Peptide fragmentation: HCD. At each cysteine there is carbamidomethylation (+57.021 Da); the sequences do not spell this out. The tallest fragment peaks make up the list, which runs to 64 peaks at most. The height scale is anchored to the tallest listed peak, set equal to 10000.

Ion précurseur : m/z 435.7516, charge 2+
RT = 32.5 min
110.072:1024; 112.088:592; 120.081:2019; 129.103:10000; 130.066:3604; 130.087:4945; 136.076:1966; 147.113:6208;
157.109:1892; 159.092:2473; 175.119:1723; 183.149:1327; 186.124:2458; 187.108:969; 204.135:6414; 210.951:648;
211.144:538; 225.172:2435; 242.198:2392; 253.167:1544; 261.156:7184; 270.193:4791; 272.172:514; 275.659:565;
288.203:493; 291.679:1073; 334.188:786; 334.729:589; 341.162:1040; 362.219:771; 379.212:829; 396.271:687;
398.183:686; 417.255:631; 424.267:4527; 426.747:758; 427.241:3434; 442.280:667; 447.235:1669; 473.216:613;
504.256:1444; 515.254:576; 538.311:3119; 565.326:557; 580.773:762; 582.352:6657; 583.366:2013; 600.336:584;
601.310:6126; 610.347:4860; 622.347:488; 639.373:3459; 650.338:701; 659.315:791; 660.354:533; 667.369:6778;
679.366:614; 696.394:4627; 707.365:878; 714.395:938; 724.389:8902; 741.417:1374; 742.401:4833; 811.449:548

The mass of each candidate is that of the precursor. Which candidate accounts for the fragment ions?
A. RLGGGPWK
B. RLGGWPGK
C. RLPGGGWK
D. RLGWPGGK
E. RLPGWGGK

E, RLPGWGGK.

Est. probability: 0.99
Identified fragments: 112.088: Imm-R-NH3, 129.103: y1-H2O, 130.087: y1-NH3, 147.113: y1, 159.092: Imm-W, 183.149: int(LP-CO), 186.124: y2-H2O, 187.108: y2-NH3, 204.135: y2, 211.144: int(LP), 242.198: a2, 253.167: b2-NH3, 261.156: y3, 270.193: b2, 334.188: b6^2, 341.162: int(PGW), 396.271: a4, 398.183: int(PGWG), 424.267: b4, 426.747: prec-H2O^2, 427.241: prec-NH3^2, 447.235: y4, 504.256: y5, 582.352: a5, 601.310: y6, 610.347: b5, 639.373: a6, 650.338: b6-NH3, 667.369: b6, 696.394: a7, 707.365: b7-NH3, 714.395: y7, 724.389: b7